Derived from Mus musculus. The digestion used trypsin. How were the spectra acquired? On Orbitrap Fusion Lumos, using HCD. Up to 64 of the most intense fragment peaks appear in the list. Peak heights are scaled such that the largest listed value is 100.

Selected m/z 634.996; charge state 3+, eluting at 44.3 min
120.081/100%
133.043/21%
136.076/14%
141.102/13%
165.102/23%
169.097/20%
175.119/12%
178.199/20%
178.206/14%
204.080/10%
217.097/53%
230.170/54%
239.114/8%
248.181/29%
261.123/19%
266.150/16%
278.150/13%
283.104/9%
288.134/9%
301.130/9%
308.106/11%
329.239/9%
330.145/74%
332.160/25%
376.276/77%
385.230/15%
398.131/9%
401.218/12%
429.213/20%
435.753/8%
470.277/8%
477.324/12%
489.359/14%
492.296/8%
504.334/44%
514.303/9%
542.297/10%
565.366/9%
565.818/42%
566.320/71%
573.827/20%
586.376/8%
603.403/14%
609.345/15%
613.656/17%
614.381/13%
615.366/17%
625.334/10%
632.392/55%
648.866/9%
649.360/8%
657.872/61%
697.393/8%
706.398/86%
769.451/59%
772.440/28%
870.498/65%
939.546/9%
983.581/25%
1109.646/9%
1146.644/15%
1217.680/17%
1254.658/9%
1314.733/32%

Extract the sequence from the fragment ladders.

The neutral mass calculated from the precursor m/z 634.996 and charge 3+ is 1901.966 Da.

y ladder (C-terminus first), start = water + proton (19.018):
y1 376.276: +357.258 = K(+229.16)
y2 504.334: +128.058 = Q
y3 632.392: +128.058 = Q
y4 769.451: +137.059 = H
y5 870.498: +101.047 = T
y6 983.581: +113.083 = L/I
y7 1146.644: +163.063 = Y
y8 1217.680: +71.036 = A
y9 1314.733: +97.053 = P
MH+ minus the last y ion: 588.24 = an unassigned stretch

From these steps alone: <gap 588.24>PAYLTHQQK[+229.1629]. I and L are not distinguished.

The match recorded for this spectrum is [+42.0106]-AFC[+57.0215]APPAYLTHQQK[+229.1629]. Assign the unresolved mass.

588.24: [+42.0106]-AFC[+57.0215]AP, 588.237 by calculation
The whole peptide comes to 1901.966 Da, against 1901.966 measured.

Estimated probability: 0.98
Fragment annotation:
* 376.276 = y1
* 504.334 = y2
* 632.392 = y3
* 769.451 = y4
* 385.230 = y4 2+
* 870.498 = y5
* 435.753 = y5 2+
* 983.581 = y6
* 492.296 = y6 2+
* 1146.644 = y7
* 573.827 = y7 2+
* 1217.680 = y8
* 609.345 = y8 2+
* 1314.733 = y9
* 657.872 = y9 2+
* 706.398 = y10 2+
* 261.123 = b2
* 614.381 = y3-H2O
* 615.366 = y3-NH3
* 648.866 = y9-H2O 2+
* 649.360 = y9-NH3 2+
* 697.393 = y10-H2O 2+
* 141.102 = internal-AP-CO
* 169.097 = internal-AP
* 239.114 = internal-TH
* 266.150 = internal-APP
* 308.106 = internal-FC[+57.0215]
* 332.160 = internal-PAY
* 429.213 = internal-PPAY
* 542.297 = internal-PPAYL
* 120.081 = imm(F)
* 133.043 = imm(C(cam))
* 136.076 = imm(Y)
* 230.170 = cleaved tag